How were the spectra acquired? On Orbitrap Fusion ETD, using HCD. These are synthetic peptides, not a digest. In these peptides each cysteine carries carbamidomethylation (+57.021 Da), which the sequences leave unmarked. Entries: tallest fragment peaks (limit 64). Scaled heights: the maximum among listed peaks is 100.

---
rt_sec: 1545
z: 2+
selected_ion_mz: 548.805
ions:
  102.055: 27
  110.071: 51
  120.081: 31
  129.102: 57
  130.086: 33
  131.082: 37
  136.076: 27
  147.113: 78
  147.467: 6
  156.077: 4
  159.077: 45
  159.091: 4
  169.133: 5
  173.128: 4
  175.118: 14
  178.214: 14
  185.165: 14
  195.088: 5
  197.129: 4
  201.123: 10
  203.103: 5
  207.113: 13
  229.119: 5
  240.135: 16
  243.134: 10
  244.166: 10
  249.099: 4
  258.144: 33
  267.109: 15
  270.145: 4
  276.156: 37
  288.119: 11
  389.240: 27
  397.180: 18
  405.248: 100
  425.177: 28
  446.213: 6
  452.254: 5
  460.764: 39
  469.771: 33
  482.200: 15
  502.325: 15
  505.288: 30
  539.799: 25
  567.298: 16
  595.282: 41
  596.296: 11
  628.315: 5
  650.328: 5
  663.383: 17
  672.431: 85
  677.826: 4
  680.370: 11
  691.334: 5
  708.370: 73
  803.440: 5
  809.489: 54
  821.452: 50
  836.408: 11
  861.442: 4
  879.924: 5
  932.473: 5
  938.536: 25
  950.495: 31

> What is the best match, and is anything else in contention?
- SAEHGLLLEK - almost certain

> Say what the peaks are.
102.06,immonium E
110.07,immonium H
129.10,y(1)-H2O
130.09,y(1)-NH3
131.08,a(2)
147.11,y(1)
159.08,b(2)
195.09,int. HG
243.13,int. LE
249.10,int. EH-H2O
258.14,y(2)-H2O
267.11,int. EH
276.16,y(2)
288.12,b(3)
389.24,y(3)
397.18,a(4)
405.25,y(7)++
425.18,b(4)
460.76,y(8)-H2O++
469.77,y(8)++
482.20,b(5)
502.33,y(4)
505.29,y(9)++
539.80,prec-H2O++
567.30,a(6)
595.28,b(6)
672.43,y(6)
680.37,a(7)
708.37,b(7)
803.44,b(8)-H2O
809.49,y(7)
821.45,b(8)
938.54,y(8)
950.50,b(9)

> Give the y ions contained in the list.
y1, y2, y3, y4, y6, y7, y8 and y9.

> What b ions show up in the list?
b2, b3, b4, b5, b6, b7, b8 and b9.